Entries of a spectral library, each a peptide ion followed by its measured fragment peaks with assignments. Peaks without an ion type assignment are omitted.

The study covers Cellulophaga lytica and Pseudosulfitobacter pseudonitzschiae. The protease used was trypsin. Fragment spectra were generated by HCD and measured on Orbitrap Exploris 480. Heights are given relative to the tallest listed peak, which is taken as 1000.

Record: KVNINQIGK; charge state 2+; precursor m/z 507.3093
m_z 101.0712, RelativeIntensity 60, ann imm(Q)
m_z 101.1076, RelativeIntensity 89, ann a1+
m_z 129.1022, RelativeIntensity 1000, ann y1-H2O+
m_z 130.0865, RelativeIntensity 110, ann y1-NH3+
m_z 147.1125, RelativeIntensity 181, ann y1+
m_z 186.1247, RelativeIntensity 83, ann y2-H2O+
m_z 187.1080, RelativeIntensity 155, ann y2-NH3+
m_z 204.1345, RelativeIntensity 281, ann y2+
m_z 317.2192, RelativeIntensity 70, ann y3+
m_z 356.1952, RelativeIntensity 90, ann int INQ
m_z 455.2987, RelativeIntensity 61, ann b4+
m_z 470.2381, RelativeIntensity 83, ann int NINQ
m_z 498.7981, RelativeIntensity 264, ann precursor-NH3++
m_z 559.3238, RelativeIntensity 150, ann y5+
m_z 672.3992, RelativeIntensity 80, ann y6+
m_z 680.3737, RelativeIntensity 96, ann b6-NH3+
m_z 769.4147, RelativeIntensity 89, ann y7-NH3+
m_z 786.4450, RelativeIntensity 588, ann y7+
m_z 810.4735, RelativeIntensity 128, ann b7+
m_z 885.5254, RelativeIntensity 340, ann y8+
Confidence: very strong, 99%

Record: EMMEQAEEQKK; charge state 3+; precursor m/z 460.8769
m_z 102.0552, RelativeIntensity 148, ann a1+
m_z 104.0531, RelativeIntensity 357, ann imm(M)
m_z 129.1023, RelativeIntensity 940, ann y1-H2O+
m_z 130.0866, RelativeIntensity 157, ann y1-NH3+
m_z 147.1128, RelativeIntensity 1000, ann y1+
m_z 233.0963, RelativeIntensity 177, ann a2+
m_z 422.2161, RelativeIntensity 170, ann y7-NH3++
m_z 486.2471, RelativeIntensity 277, ann y8-H2O++
m_z 495.2486, RelativeIntensity 176, ann y8++
m_z 532.3074, RelativeIntensity 116, ann y4+
m_z 560.7656, RelativeIntensity 313, ann y9++
m_z 661.3533, RelativeIntensity 117, ann y5+
m_z 732.3875, RelativeIntensity 252, ann y6+
m_z 843.4282, RelativeIntensity 94, ann y7-NH3+
m_z 860.4446, RelativeIntensity 95, ann y7+
Confidence: very strong, 99%

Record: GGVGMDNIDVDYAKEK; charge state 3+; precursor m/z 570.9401
m_z 104.0529, RelativeIntensity 57, ann imm(M)
m_z 115.0504, RelativeIntensity 63, ann b2+
m_z 129.1023, RelativeIntensity 1000, ann y1-H2O+
m_z 130.0869, RelativeIntensity 57, ann y1-NH3+
m_z 136.0759, RelativeIntensity 92, ann imm(Y)
m_z 147.1129, RelativeIntensity 113, ann y1+
m_z 186.1237, RelativeIntensity 435, ann a3+
m_z 214.1180, RelativeIntensity 111, ann b3+
m_z 276.1526, RelativeIntensity 60, ann y2+
m_z 361.1192, RelativeIntensity 60, ann int MDN
m_z 404.2515, RelativeIntensity 92, ann y3+
m_z 418.1388, RelativeIntensity 114, ann int GMDN
m_z 475.2905, RelativeIntensity 93, ann y4+
m_z 540.7827, RelativeIntensity 55, ann y9++
m_z 597.8026, RelativeIntensity 87, ann y10++
m_z 638.3529, RelativeIntensity 202, ann y5+
m_z 655.3177, RelativeIntensity 199, ann y11++
m_z 720.8414, RelativeIntensity 70, ann y12++
m_z 740.8369, RelativeIntensity 84, ann y13-NH3++
m_z 749.3486, RelativeIntensity 486, ann y13++
m_z 753.3774, RelativeIntensity 329, ann y6+
m_z 852.4462, RelativeIntensity 206, ann y7+
m_z 949.4644, RelativeIntensity 62, ann y8-H2O+
m_z 967.4745, RelativeIntensity 751, ann y8+
m_z 1080.5618, RelativeIntensity 135, ann y9+
m_z 1194.6038, RelativeIntensity 69, ann y10+
m_z 1309.6335, RelativeIntensity 92, ann y11+
Confidence: very strong, 99%

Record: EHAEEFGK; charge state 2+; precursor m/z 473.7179
m_z 102.0549, RelativeIntensity 61, ann a1+
m_z 110.0714, RelativeIntensity 58, ann imm(H)
m_z 129.1024, RelativeIntensity 1000, ann y1-H2O+
m_z 130.0866, RelativeIntensity 192, ann y1-NH3+
m_z 147.1128, RelativeIntensity 522, ann y1+
m_z 204.1349, RelativeIntensity 76, ann y2+
m_z 249.0984, RelativeIntensity 120, ann b2-H2O+
m_z 267.1100, RelativeIntensity 111, ann b2+
m_z 351.2029, RelativeIntensity 70, ann y3+
m_z 409.1932, RelativeIntensity 126, ann y7++
m_z 464.7039, RelativeIntensity 131, ann precursor-H2O++
m_z 578.2227, RelativeIntensity 52, ann b5-H2O+
m_z 609.2858, RelativeIntensity 61, ann y5+
m_z 680.3244, RelativeIntensity 217, ann y6+
Confidence: very strong, 99%

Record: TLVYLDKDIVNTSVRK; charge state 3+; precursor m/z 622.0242
m_z 129.1023, RelativeIntensity 198, ann y1-H2O+
m_z 136.0756, RelativeIntensity 126, ann imm(Y)
m_z 147.1126, RelativeIntensity 56, ann y1+
m_z 185.1648, RelativeIntensity 76, ann int LV-CO
m_z 187.1442, RelativeIntensity 1000, ann a2+
m_z 213.1603, RelativeIntensity 39, ann int LV
m_z 215.1391, RelativeIntensity 642, ann b2+
m_z 235.1442, RelativeIntensity 103, ann int VY-CO
m_z 244.1299, RelativeIntensity 60, ann int DK
m_z 263.1390, RelativeIntensity 114, ann int VY
m_z 314.2075, RelativeIntensity 124, ann b3+
m_z 472.2406, RelativeIntensity 56, ann int LDKD
m_z 489.3158, RelativeIntensity 103, ann y4+
m_z 580.3445, RelativeIntensity 124, ann y10++
m_z 590.3616, RelativeIntensity 145, ann b5+
m_z 637.8578, RelativeIntensity 173, ann b11++
m_z 686.3981, RelativeIntensity 41, ann y6-H2O+
m_z 694.3994, RelativeIntensity 282, ann y12++
m_z 704.4059, RelativeIntensity 406, ann y6+
m_z 766.9279, RelativeIntensity 61, ann y13-H2O++
m_z 767.4209, RelativeIntensity 112, ann y13-NH3++
m_z 775.9319, RelativeIntensity 582, ann y13++
m_z 786.4432, RelativeIntensity 65, ann y7-NH3+
m_z 803.4765, RelativeIntensity 212, ann y7+
m_z 816.4590, RelativeIntensity 48, ann b7-NH3+
m_z 816.9571, RelativeIntensity 108, ann y14-NH3++
m_z 825.4656, RelativeIntensity 578, ann y14++
m_z 916.5606, RelativeIntensity 110, ann y8+
m_z 948.5033, RelativeIntensity 131, ann b8+
m_z 1031.5859, RelativeIntensity 193, ann y9+
m_z 1061.5872, RelativeIntensity 83, ann b9+
m_z 1274.7100, RelativeIntensity 83, ann b11+
Confidence: very strong, 99%